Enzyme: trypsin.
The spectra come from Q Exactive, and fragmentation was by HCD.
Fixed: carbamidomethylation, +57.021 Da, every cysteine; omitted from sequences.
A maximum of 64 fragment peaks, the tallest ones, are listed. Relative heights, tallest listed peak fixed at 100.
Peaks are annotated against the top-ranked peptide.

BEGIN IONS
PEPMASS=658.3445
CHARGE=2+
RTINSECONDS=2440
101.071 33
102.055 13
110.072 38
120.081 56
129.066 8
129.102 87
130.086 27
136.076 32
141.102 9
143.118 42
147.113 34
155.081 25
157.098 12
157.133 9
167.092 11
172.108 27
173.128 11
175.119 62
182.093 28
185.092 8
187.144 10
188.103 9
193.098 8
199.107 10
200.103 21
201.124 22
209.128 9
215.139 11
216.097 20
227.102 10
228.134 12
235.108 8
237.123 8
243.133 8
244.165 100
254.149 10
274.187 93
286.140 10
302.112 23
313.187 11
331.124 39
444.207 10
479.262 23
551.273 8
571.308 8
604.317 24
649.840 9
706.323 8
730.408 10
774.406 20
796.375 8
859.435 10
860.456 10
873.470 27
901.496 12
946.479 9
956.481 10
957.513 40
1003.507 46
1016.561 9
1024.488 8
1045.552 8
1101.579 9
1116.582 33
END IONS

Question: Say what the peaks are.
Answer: {"274.187": "y2", "175.119": "y1", "1003.507": "y9", "101.071": "a1", "1116.582": "y10", "182.093": "b2-H2O", "172.108": "a2", "200.103": "b2", "102.055": "immonium E", "313.187": "b3", "730.408": "y6", "946.479": "y8", "1024.488": "b10-H2O", "796.375": "b8-H2O"}

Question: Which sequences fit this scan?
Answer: {"QAIGSEEVIDVR": 0.99}

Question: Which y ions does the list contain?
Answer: y1, y2, y6, y8, y9 and y10.

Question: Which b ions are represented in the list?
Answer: b2 and b3.

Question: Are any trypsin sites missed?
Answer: The peptide contains none.